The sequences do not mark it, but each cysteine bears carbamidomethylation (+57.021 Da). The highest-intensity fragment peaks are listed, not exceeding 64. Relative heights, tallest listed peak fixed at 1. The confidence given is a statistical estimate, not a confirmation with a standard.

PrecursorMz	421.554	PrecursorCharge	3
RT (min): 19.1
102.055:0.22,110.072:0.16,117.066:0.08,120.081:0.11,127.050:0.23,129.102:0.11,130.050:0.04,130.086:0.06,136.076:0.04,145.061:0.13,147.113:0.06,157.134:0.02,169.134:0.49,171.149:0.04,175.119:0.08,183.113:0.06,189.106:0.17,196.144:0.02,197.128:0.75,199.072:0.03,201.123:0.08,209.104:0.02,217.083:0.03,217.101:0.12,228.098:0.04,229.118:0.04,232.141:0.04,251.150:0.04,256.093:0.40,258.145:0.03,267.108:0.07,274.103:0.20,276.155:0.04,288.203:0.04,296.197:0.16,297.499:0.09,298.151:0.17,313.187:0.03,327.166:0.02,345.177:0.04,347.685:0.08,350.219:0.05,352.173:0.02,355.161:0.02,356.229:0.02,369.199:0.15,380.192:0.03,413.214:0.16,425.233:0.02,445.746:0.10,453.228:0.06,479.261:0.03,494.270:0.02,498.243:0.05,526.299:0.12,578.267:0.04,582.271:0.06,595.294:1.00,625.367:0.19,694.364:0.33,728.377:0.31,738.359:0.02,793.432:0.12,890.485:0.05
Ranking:
- GSEVPVVPEHGR (prob. 0.99)
PTMs: none; Molecular formula: C54H87N17O18; Calculated monoisotopic mass: 1261.6415 Da; Backbone bonds with an ion: 10 of 11; Organism: Bos taurus; Measured neutral mass: 1261.640 Da; Peptide ends: one end was not made by the enzyme; Residues the ladder does not order: G1-S2
Peak labels: 175.119 is y1, 232.141 is y2, 369.199 is y3, 498.243 is y4, 595.294 is y5, 298.151 is y5 2+, 694.364 is y6, 347.685 is y6 2+, 793.432 is y7, 890.485 is y8, 445.746 is y8 2+, 145.061 is b2, 274.103 is b3, 352.173 is y3-NH3, 578.267 is y5-NH3, 127.050 is b2-H2O, 256.093 is b3-H2O, 355.161 is b4-H2O, 117.066 is a2, 169.134 is int. VP-CO, 197.128 is int. VP, 199.072 is int. SE-H2O, 201.123 is int. EV-CO, 217.083 is int. SE, 229.118 is int. EV, 267.108 is int. EH, 296.197 is int. VPV, 102.055 is imm(E), 110.072 is imm(H)

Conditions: Organisms in this study: Homo sapiens and Mycobacterium tuberculosis H37Rv. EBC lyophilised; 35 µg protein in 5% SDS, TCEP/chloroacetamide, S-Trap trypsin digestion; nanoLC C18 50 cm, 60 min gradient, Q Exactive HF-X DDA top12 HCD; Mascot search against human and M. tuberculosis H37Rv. The sample: material: exhaled breath condensate; extract: total protein, trypsin digest. Digestion was done with trypsin. Instrument: Q Exactive HF-X.